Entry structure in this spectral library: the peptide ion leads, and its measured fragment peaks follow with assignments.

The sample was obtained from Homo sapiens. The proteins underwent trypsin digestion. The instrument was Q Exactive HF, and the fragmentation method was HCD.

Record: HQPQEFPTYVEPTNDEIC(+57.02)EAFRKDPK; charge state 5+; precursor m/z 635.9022
[120.081,0.473](immonium F) [129.103,0.130](y1-18)
[133.086,0.517] [136.076,0.211](immonium Y)
[147.114,0.097](y1) [171.113,0.102](PT-28 internal)
[177.113,0.220] [181.098,0.097](PT-18 internal)
[199.109,0.124](PT internal) [226.155,0.152](y2-18)
[235.144,0.072](y4-18(2+)) [237.125,0.058](TY-28 internal)
[244.166,1.000](y2) [246.123,0.055](b4(2+))
[249.098,0.076](b2-17) [263.140,0.046](YV internal)
[265.118,0.055](TY internal) [266.125,0.383](b2)
[310.644,0.088](b5(2+)) [344.162,0.050](PTY-18 internal)
[355.162,0.090](PQE internal) [362.173,0.073](PTY internal)
[380.205,0.044] [428.180,0.062](PTND internal)
[461.240,0.065](PTYV internal) [491.239,0.117](b4)
[502.232,0.045](PQEF internal) [503.739,0.112]
[541.756,0.083] [542.817,0.178]
[555.761,0.073](b9-18(2+)) [575.788,0.053](y9(2+))
[590.283,0.122](PTYVE internal) [599.357,0.050]
[607.294,0.052](y15(3+)) [616.793,0.110]
[620.280,0.479](b5) [632.332,0.090](y10(2+))
[632.821,0.055] [680.816,0.083]
[696.848,0.074](y11(2+)) [754.368,0.094](y12(2+))
[767.347,0.308](b6) [779.854,0.045]
[780.353,0.065] [788.861,0.123]
[811.386,0.095](y13(2+)) [844.386,0.052]
[853.382,0.059] [862.406,0.042]
[901.935,0.045](y15-17(2+)) [902.916,0.045]
[907.415,0.125] [910.436,0.145](y15(2+))
[947.439,0.062](b8-18) [966.453,0.065](y16-17(2+))
[974.956,0.045](y16(2+)) [1020.505,0.088]
[1024.488,0.047](y17(2+)) [1149.535,0.043]
[1150.555,0.053] [1264.575,0.079]
[1378.603,0.065] [1576.708,0.068]
Reliability: 0.99

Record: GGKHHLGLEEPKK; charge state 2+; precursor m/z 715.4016
[129.103,0.841](y1-18) [130.087,0.066](y1-17)
[147.114,0.162](y1) [178.054,0.318]
[186.124,0.046](GK internal) [210.026,0.140]
[226.156,1.000](PK internal) [231.125,0.486]
[243.146,0.069](b3) [244.164,0.051]
[251.152,0.075](HL internal) [258.099,0.063]
[275.126,0.226](HH internal) [275.208,0.147](y2)
[352.210,0.046](a4) [354.251,0.074](y3-18)
[355.196,0.044](EPK internal) [362.195,0.609](b4-18)
[370.199,0.065] [372.262,0.883](y3)
[380.204,0.091](b4) [483.295,0.177](y4-18)
[489.271,0.167](a5) [499.257,0.088](b5-18)
[501.303,0.113](y4) [508.254,0.037]
[517.264,0.263](b5) [525.802,0.106](y9(2+))
[529.773,0.039](b10(2+)) [530.282,0.041]
[550.298,0.072] [572.248,0.051]
[576.814,0.041] [578.300,0.103](b11(2+))
[585.327,0.075](y10-18(2+)) [594.334,0.335](y10(2+))
[602.350,0.143](a6) [607.324,0.256]
[612.340,0.115](b6-18) [630.348,0.416](b6)
[633.343,0.054](b12-18(2+)) [642.348,0.195](b12(2+))
[651.353,0.168] [679.348,0.188]
[687.370,0.142](b7) [697.383,0.056]
[705.859,0.038] [706.395,0.267](parent-18(2+))
[743.439,0.048](y6) [772.457,0.041](a8)
[782.435,0.047] [800.453,0.706](b8)
[806.507,0.041] [816.404,0.132]
[901.497,0.039](a9) [904.498,0.041]
[913.534,0.483](y8) [929.493,0.295](b9)
[1030.546,0.108](a10) [1032.566,0.047]
[1040.540,0.073] [1050.599,0.776](y9)
[1058.542,0.746](b10) [1187.659,0.196](y10)
Reliability: 0.99

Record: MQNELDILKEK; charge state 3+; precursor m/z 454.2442
[120.081,0.241] [120.995,0.138]
[129.103,1.000](y1-18) [130.087,0.141](y1-17)
[134.994,0.612] [136.076,0.143]
[136.990,0.076] [147.113,0.228](y1)
[149.075,0.253] [151.025,0.156]
[153.005,0.502] [157.098,0.094]
[160.043,0.314] [171.150,0.228]
[175.120,0.123] [176.021,0.266]
[178.053,0.267] [185.166,0.096]
[194.032,0.082] [199.073,0.084]
[199.181,0.337] [201.124,0.288]
[210.026,0.153] [215.140,0.099]
[216.099,0.099] [217.138,0.093]
[224.675,0.104] [226.083,0.193]
[227.176,0.083] [229.119,0.198]
[240.135,0.174] [242.187,0.121]
[243.080,0.108](b2-17) [244.065,0.211]
[244.094,0.204] [258.145,0.218](y2-18)
[260.107,0.193](b2) [262.058,0.122]
[275.173,0.076] [275.207,0.066]
[276.156,0.180](y2) [305.019,0.085]
[342.205,0.102](LDI internal) [355.127,0.111]
[371.231,0.072](LKE internal) [404.251,0.292](y3)
[412.255,0.592] [436.274,0.066]
[472.206,0.065](NELD internal) [485.294,0.075]
[486.309,0.066] [503.194,0.110](b4)
[517.337,0.382](y4) [551.317,0.075](y9(2+))
[583.239,0.072] [606.334,0.065](y10-18(2+))
[606.829,0.156](y10-17(2+)) [630.421,0.187](y5)
[702.324,0.091] [703.392,0.084]
[729.424,0.112] [745.448,0.370](y6)
[858.528,0.185](y7) [957.551,0.067]
Reliability: 0.99